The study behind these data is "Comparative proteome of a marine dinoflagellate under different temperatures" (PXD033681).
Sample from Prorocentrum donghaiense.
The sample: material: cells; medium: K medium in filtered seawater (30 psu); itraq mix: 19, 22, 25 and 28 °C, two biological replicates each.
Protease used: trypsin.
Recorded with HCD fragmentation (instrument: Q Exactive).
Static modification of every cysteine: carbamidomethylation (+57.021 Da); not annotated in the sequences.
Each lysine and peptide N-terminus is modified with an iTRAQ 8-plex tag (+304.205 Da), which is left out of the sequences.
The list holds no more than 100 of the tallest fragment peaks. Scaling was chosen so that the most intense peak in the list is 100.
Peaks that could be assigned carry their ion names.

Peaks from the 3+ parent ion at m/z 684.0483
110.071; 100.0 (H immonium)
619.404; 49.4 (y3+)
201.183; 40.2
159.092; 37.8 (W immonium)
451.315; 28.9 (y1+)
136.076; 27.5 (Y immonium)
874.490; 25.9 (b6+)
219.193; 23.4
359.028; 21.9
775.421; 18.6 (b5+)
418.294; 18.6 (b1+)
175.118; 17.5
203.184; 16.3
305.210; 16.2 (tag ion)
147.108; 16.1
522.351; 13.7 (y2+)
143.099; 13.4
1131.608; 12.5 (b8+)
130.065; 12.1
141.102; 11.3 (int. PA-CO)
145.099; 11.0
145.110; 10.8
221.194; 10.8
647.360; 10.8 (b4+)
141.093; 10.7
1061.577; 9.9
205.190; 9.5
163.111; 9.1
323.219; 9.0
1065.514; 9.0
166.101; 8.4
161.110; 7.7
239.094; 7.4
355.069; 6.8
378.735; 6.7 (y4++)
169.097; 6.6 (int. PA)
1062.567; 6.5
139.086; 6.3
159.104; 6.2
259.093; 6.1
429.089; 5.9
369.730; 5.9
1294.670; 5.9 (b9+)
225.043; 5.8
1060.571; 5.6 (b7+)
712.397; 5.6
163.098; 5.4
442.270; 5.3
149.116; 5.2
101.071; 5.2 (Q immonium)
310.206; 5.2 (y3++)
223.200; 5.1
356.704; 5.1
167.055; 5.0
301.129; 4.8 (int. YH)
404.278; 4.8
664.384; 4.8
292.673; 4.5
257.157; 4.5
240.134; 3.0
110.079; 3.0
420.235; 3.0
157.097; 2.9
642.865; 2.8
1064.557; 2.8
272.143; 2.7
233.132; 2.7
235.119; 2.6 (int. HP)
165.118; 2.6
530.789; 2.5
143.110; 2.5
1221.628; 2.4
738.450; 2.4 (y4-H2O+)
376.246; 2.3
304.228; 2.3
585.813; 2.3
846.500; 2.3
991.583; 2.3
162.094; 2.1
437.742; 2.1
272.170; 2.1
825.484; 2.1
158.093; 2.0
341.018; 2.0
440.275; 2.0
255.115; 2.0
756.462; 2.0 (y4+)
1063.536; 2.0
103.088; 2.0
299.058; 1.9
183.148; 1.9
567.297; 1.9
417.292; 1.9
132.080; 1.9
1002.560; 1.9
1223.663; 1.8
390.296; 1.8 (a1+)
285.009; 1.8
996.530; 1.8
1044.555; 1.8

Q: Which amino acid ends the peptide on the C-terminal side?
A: Residue: lysine (K).

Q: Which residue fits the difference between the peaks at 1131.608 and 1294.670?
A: They sit 163.062 apart, and that matches tyrosine (Y) (residue mass 163.063).

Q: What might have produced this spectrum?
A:
  IGGDQVWAYHPAK (near certain)

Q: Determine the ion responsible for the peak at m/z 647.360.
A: m/z 647.360: b4+, the first 4 residues (IGGD), charge 1+.

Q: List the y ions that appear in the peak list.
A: y1, y2, y3 and y4.